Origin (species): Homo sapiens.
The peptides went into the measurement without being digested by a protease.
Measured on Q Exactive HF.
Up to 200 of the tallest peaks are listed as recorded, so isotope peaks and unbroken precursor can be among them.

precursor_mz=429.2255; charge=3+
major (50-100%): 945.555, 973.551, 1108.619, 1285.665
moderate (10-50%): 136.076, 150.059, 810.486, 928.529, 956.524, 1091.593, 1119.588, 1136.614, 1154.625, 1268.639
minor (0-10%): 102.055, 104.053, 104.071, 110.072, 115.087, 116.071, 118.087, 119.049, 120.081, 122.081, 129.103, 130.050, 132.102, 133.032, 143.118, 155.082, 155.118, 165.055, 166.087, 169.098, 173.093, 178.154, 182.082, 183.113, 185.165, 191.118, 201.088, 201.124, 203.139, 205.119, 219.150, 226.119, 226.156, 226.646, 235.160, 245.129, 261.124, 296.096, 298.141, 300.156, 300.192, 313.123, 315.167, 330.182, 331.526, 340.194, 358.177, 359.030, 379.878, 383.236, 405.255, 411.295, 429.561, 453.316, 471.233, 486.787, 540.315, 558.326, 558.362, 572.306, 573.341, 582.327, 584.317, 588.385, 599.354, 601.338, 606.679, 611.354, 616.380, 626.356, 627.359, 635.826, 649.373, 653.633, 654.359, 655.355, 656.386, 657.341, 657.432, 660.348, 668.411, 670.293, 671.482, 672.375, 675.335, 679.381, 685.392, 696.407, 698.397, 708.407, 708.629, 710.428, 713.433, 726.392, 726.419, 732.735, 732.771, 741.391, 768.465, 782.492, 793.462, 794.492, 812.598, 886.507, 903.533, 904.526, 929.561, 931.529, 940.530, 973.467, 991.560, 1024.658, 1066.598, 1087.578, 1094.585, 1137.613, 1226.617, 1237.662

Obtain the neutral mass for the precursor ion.
1284.655 Da, i.e. (m/z − 1.00728) × 3.

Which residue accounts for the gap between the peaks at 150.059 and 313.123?
Taking the difference yields 163.064, in agreement with tyrosine (Y), residue mass 163.063.

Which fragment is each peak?
104.053 immonium M
120.081 immonium F
136.076 immonium Y
150.059 y1
226.156 b3-H2O 2+
226.646 b3-NH3 2+
235.160 b3 2+
313.123 y2
358.177 internal PPY
588.385 a4
599.354 b4-NH3
616.380 b4
670.293 y5
696.407 b5-NH3
713.433 b5
782.492 a6
793.462 b6-NH3
810.486 b6
945.555 a7
956.524 b7-NH3
973.467 y7
973.551 b7
1108.619 a8
1119.588 b8-NH3
1136.614 b8
1137.613 b8 iso1
1285.665 p

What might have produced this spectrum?
* RRRFPPYYM	99%

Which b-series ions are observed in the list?
b3, b4, b5, b6, b7 and b8.

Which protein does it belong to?
Y-box-binding protein 1 (YBX1, P67809), residues 190 to 198.

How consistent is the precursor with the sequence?
Calc. m/z 429.2256, error -0.2 ppm.

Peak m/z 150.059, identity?
The peak at m/z 150.059 is the ion y1, which here means the last residue (M), charge 1+.